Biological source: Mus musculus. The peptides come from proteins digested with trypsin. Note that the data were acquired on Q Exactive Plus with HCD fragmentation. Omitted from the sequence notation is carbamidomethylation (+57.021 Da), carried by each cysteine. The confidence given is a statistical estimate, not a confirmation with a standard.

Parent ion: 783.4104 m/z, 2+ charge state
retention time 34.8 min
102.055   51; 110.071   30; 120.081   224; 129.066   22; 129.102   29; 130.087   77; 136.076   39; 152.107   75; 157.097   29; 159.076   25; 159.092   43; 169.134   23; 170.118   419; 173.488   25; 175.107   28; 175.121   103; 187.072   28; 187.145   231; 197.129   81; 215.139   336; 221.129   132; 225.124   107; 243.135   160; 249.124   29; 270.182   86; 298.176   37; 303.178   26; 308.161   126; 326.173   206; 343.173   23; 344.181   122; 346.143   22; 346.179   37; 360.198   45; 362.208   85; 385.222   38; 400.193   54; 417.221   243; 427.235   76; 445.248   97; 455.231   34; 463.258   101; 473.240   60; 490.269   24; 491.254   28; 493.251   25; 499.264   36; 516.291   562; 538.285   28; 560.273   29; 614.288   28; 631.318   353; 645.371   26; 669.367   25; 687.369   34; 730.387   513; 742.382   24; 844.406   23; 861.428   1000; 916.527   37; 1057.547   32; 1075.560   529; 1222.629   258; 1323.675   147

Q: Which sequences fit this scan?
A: ELTFK(hib)MVDVGGQR, high, 90%

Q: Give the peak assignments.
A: 102.055 a1; 120.081 immonium F; 129.102 internal VG-CO; 157.097 internal VG; 175.121 y1; 215.139 a2; 221.129 internal TF-CO; 225.124 b2-H2O; 243.135 b2; 249.124 internal TF; 303.178 y2; 326.173 b3-H2O; 343.173 y3-NH3; 344.181 b3; 346.143 internal MVD; 346.179 internal K(hib)M; 360.198 y3; 362.208 internal FK(hib); 400.193 y4-NH3; 417.221 y4; 445.248 internal K(hib)MV; 463.258 a4; 473.240 b4-H2O; 491.254 b4; 493.251 internal FK(hib)M; 499.264 y5-NH3; 516.291 y5; 538.285 y9++; 560.273 internal K(hib)MVD; 614.288 y6-NH3; 631.318 y6; 687.369 b5-H2O; 730.387 y7; 844.406 y8-NH3; 861.428 y8; 1057.547 y9-H2O; 1075.560 y9; 1222.629 y10; 1323.675 y11

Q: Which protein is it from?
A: Guanine nucleotide-binding protein G(z) subunit alpha (Gnaz, O70443), residues 194 to 206.

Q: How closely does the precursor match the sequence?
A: The calculated m/z equals 783.4032; accordingly, the error equals +9.1 ppm.